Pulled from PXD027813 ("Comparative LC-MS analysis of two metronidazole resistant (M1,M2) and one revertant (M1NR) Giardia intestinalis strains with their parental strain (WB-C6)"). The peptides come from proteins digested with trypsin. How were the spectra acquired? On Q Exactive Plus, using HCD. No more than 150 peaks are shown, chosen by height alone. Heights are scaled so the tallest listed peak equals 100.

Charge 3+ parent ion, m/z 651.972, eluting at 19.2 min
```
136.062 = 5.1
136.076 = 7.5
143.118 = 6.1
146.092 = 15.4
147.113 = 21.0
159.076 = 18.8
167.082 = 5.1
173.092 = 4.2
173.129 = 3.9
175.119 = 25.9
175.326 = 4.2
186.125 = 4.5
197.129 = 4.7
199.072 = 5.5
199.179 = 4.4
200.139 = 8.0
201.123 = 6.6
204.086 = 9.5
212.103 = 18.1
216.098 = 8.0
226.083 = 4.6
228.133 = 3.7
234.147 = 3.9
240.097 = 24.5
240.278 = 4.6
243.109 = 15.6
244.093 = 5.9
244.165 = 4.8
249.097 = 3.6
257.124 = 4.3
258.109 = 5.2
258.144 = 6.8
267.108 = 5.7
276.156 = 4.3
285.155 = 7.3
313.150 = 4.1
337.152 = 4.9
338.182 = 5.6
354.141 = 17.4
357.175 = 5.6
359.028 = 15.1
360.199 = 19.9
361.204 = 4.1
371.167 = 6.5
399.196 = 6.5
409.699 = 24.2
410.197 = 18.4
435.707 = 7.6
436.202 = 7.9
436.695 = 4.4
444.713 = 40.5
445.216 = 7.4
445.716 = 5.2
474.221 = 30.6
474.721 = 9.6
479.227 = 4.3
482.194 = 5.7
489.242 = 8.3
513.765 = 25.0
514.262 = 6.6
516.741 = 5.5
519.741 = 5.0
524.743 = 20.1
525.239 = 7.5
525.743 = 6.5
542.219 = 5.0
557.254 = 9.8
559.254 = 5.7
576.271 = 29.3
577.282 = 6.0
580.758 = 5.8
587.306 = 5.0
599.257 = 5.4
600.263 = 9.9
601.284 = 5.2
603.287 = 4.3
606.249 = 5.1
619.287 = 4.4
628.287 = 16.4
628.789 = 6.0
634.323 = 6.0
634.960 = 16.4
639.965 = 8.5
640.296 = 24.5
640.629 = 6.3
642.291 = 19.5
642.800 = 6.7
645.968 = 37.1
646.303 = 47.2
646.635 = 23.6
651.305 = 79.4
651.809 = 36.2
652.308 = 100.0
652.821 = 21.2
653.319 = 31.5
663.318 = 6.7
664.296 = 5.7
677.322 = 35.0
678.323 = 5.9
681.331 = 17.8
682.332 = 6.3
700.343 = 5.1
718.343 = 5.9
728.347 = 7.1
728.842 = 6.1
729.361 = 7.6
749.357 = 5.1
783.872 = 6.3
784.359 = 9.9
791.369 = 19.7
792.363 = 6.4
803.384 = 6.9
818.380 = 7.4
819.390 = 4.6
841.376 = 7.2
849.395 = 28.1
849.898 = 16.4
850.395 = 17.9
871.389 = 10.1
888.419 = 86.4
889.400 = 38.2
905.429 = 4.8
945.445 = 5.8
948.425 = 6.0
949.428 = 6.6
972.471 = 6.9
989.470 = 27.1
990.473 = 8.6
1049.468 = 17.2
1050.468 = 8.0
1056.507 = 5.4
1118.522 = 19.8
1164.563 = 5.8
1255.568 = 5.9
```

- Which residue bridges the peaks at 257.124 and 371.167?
  Delta = 114.043; match: asparagine (N) (residue mass 114.043).

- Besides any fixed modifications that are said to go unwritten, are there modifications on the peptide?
  No modification to report.

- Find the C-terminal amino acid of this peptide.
  Arginine, symbol R.

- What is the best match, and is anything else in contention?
  #1 QQNQSLHETPNTSEGQR (high)

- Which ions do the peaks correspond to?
  888.42: y8+, 646.30: precursor-H2O+++ isotope, 444.71: y8++, 645.97: precursor-H2O+++, 677.32: y6+, 474.22: b8-H2O++, 576.27: y5+, 849.40: y15++, 989.47: y9+, 175.12: y1+, 240.10: b2-NH3+, 409.70: b7-H2O++, 646.64: precursor-H2O+++ 2nd isotope, 524.74: b9-H2O++, 360.20: y3+, 791.37: y7+, 410.20: b7-H2O++ isotope, 212.10: int(PN), 850.40: y15++ 2nd isotope, 681.33: b6-H2O+, 354.14: b3-NH3+, 1049.47: b9-NH3+, 849.90: y15++ isotope, 628.29: y11++, 243.11: int(QN), 871.39: y8-NH3+, 474.72: b8-H2O++ isotope, 990.47: y9+ isotope, 489.24: y4+, 216.10: int(QS), 1050.47: b9-NH3+ isotope, 436.20: y8-NH3++, 435.71: y8-H2O++, 445.22: y8++ isotope, 728.35: y13++, 201.12: int(SL), 949.43: b8-NH3+ isotope, 371.17: b3+, 682.33: b6-H2O+ isotope, 728.84: y13++ isotope, 628.79: y11++ isotope, 948.43: b8-NH3+, 678.32: y6+ isotope, 1255.57: y11+, 267.11: int(HE), 338.18: int(SLH), 445.72: y8++ 2nd isotope, 619.29: y11-H2O++, 257.12: b2+, 313.15: int(TPN), 361.20: y3+ isotope, 173.13: int(SL-CO), 249.10: int(HE-H2O)

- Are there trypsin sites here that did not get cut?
  Count: 0.

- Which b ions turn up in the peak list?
  b2 and b3.